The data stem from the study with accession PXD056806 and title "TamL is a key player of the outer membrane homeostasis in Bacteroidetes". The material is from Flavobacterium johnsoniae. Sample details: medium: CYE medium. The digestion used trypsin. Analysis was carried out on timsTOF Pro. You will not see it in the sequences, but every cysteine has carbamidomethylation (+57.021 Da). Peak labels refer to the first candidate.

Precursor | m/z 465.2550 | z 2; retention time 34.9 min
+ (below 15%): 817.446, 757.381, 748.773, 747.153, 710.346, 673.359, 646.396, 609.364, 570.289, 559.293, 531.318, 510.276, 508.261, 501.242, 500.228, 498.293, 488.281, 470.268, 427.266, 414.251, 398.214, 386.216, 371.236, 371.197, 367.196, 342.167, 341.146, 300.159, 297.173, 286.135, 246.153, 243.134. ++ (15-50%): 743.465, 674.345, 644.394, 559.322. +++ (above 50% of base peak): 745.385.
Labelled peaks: {"246.153": "y2 +AR", "488.281": "y4 +LE", "559.322": "y5 +A", "674.345": "y6 +N(+0.98)", "745.385": "y7 +A", "371.197": "b4", "470.268": "y4-H2O", "243.134": "internal-LE"}
Assignment: AIAN(+0.98)ALEAR 99%
PTMs: deamidation on N4
Chemical formula: C39H68N12O14
Calculated monoisotopic mass: 928.4978 Da
Mass error: -2.5 ppm
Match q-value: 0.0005
Residues the ladder does not order: A1-I2, L6-E7, A8-R9